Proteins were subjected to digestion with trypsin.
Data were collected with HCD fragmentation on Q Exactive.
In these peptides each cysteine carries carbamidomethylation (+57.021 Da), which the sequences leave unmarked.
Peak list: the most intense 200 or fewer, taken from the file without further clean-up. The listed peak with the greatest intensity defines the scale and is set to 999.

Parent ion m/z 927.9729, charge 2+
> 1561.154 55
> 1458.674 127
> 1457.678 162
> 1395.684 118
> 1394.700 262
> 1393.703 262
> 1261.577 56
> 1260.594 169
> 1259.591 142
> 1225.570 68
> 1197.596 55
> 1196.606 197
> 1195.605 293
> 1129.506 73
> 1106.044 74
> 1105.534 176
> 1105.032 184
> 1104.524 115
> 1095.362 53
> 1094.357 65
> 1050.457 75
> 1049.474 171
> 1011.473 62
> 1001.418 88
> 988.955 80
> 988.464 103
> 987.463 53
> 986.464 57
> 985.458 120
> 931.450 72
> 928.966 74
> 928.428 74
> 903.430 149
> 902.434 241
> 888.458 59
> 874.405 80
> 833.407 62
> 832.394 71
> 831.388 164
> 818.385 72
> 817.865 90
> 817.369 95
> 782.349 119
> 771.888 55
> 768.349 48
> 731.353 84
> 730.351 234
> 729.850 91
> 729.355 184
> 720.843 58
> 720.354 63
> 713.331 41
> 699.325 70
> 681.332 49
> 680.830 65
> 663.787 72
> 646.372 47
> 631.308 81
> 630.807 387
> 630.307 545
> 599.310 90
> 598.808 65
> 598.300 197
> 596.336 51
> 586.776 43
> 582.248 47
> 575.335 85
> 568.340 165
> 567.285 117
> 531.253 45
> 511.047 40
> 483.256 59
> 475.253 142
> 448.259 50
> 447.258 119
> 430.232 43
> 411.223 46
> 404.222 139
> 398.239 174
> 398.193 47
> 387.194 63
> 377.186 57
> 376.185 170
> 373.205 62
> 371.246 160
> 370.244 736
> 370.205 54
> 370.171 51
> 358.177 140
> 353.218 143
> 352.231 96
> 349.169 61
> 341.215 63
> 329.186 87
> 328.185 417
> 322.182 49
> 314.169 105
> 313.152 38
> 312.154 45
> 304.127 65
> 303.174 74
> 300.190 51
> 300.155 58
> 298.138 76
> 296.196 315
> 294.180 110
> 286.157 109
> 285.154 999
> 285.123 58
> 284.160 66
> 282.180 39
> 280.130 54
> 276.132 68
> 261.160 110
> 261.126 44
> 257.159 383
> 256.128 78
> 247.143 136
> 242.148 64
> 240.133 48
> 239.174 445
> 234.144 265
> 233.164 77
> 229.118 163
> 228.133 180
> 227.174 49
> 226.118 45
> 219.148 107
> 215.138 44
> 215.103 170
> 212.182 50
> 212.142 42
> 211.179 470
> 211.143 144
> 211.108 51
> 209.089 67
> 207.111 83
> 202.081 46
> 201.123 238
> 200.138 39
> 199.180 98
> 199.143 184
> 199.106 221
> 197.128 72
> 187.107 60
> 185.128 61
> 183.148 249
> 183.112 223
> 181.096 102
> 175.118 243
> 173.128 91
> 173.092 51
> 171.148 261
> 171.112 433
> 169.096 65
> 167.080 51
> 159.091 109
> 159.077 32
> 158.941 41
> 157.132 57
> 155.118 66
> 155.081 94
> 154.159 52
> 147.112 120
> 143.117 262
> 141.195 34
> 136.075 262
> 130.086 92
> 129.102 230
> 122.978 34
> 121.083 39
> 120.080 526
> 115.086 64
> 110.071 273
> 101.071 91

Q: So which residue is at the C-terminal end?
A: Residue: arginine (R).

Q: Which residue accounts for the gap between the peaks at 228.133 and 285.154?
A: A gap of 57.021 fits glycine (G), residue mass 57.021.

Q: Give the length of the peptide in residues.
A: A total of 17 residues.

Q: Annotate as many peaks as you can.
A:
- 175.12: y1
- 303.17: y2
- 404.22: y3
- 567.29: y4
- 730.35: y5
- 831.39: y6
- 902.43: y7
- 1049.47: y8
- 1259.59: y10
- 630.31: y10(2+)
- 680.83: y11(2+)
- 729.36: y12(2+)
- 171.11: b2
- 228.13: b3
- 285.15: b4
- 398.24: b5
- 596.34: b7
- 387.19: y3-NH3
- 713.33: y5-NH3
- 1195.61: y10-CH4SO
- 1393.70: y12-CH4SO
- 720.35: y12-H2O(2+)
- 720.84: y12-NH3(2+)
- 143.12: a2
- 200.14: a3
- 257.16: a4
- 370.24: a5
- 568.34: a7
- 341.22: int IGGL
- 358.18: int PLM[Oxidation]
- 101.07: immonium Q
- 136.08: immonium Y
- 286.16: b4 isotope
- 371.25: a5 isotope
- 630.81: y10(2+) isotope
- 631.31: y10(2+) 2nd isotope
- 681.33: y11(2+) isotope
- 729.85: y12(2+) isotope
- 731.35: y5 isotope
- 832.39: y6 isotope
- 903.43: y7 isotope
- 1196.61: y10-CH4SO isotope
- 1260.59: y10 isotope
- 1394.70: y12-CH4SO isotope

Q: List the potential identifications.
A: GIGGLPTPLM[Oxidation]ATYYTQR
Match probability: 99%

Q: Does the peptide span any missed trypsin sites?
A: There are none.

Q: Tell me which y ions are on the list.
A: y1, y2, y3, y4, y5, y6, y7, y8, y10, y11 and y12.

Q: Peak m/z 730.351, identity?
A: m/z 730.351: y5, the last 5 residues (YYTQR), charge 1+.

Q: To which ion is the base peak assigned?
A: m/z 285.154, ion b4, the first 4 residues (GIGG), charge 1+.